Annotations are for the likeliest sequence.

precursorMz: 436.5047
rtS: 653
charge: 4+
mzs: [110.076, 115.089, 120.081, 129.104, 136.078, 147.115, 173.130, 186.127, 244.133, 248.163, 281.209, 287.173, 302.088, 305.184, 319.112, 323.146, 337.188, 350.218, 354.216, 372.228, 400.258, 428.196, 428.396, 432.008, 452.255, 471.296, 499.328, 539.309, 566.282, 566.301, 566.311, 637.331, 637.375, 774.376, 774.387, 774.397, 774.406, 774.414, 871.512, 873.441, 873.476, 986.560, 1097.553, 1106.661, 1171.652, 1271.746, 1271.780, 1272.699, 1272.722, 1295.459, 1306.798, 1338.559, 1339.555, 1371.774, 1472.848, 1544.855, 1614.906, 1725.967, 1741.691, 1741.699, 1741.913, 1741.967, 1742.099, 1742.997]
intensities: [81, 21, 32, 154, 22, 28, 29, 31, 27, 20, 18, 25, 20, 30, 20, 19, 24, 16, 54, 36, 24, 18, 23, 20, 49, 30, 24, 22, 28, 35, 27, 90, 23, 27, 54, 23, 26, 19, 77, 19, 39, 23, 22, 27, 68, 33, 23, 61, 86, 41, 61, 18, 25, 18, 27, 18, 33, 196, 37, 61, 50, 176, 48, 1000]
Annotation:
| m/z | ion |
|---|---|
| 147.115 | y1 +K |
| 248.163 | y2 +T |
| 305.184 | y3 +G |
| 452.255 | y4 +F |
| 566.301 | y5 +N |
| 637.331 | y6 +A |
| 774.387 | y7 +H |
| 873.441 | y8 +V |
| 986.560 | y9 +L |
| 1171.652 | y11 +GK |
| 1272.699 | y12 +T |
| 1371.774 | y13 +V |
| 1472.848 | y14 +T |
| 1614.906 | y16 +AA |
| 372.228 | b4 |
| 471.296 | b5 +V |
| 1106.661 | b11 |
| 129.104 | y1-H2O |
| 287.173 | y3-H2O |
| 354.216 | b4-H2O |
| 637.375 | b13-H2O++ |
| 432.008 | precursor-H2O++++ |
| 1742.997 | precursor |
| 244.133 | internal-AAT |
| 323.146 | internal-HAN |
| 350.218 | internal-LVH |
| 400.258 | internal-TGKL |
| 120.081 | Imm-F |
Possible identities:
1. KAATVTGKLVHANFGTK	secure, 99%
Elemental formula: C78H131N23O22
Calculated monoisotopic mass: 1741.9839 Da
Explained intensity: 57%
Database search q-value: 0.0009
Protein match: Transferrin receptor protein 1 (TFRC, P02786)
Precursor neutral mass: 1741.990 Da
Order not shown by the fragments: G7-K8

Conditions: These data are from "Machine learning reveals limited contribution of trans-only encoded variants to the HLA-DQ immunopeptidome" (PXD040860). Taxon: Homo sapiens. Recorded for this sample: run type: fraction series; strain: IHW09100; material: HLA-homozygous B lymphoblastoid cells; medium: RPMI with 15% fetal bovine serum and sodium pyruvate; extract: HLA-DQ-bound peptides (SPVL3 antibody affinity eluate); fraction: RP-HPLC fraction 19. The workflow contained no protease digestion step. The data come from TripleTOF 5600.